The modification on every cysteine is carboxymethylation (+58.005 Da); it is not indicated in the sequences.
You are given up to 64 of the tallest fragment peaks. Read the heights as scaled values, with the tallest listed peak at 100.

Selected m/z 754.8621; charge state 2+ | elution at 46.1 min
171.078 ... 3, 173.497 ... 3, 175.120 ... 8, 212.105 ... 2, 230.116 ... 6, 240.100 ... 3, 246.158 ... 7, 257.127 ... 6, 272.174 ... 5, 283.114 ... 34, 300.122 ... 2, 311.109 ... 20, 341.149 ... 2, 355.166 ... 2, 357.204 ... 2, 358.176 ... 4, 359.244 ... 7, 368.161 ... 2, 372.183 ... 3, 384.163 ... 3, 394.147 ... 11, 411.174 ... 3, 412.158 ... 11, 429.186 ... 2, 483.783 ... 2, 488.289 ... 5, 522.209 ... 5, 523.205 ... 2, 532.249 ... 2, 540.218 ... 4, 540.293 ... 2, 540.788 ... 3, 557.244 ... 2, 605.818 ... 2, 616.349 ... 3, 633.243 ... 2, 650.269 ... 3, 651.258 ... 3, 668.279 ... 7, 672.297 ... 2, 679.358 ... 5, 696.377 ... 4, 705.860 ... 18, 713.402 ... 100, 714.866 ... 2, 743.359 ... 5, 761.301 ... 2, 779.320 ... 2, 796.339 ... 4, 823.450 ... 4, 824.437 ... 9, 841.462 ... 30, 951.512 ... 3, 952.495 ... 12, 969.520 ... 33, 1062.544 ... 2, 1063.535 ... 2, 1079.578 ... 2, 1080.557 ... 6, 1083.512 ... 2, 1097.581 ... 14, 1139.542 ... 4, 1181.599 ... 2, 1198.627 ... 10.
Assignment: M(diox)FTQQQPQELAR - 80%
Measured neutral mass: 1507.710 Da
Fragment ions: 175.120 (y1), 212.105 (internal TQ-H2O), 230.116 (internal TQ), 246.158 (y2), 257.127 (internal QQ), 283.114 (a2), 311.109 (b2), 355.166 (internal PQE), 357.204 (y6^2+), 358.176 (internal TQQ), 359.244 (y3), 384.163 (a3), 394.147 (b3-H2O), 412.158 (b3), 488.289 (y4), 522.209 (b4-H2O), 540.218 (b4), 540.293 (y9-H2O^2+), 616.349 (y5), 650.269 (b5-H2O), 651.258 (b5-NH3), 668.279 (b5), 696.377 (y6-NH3), 713.402 (y6), 796.339 (b6), 823.450 (y7-H2O), 824.437 (y7-NH3), 841.462 (y7), 951.512 (y8-H2O), 952.495 (y8-NH3), 969.520 (y8), 1079.578 (y9-H2O), 1080.557 (y9-NH3), 1097.581 (y9), 1181.599 (y10-NH3), 1198.627 (y10)

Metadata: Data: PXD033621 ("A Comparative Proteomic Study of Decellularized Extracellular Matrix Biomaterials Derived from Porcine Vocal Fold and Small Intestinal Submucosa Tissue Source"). The sample derives from Sus scrofa. Sample details: material: small intestinal submucosa; treatment: decellularized (commercial). Digestion: trypsin. Instrument used: Orbitrap Fusion.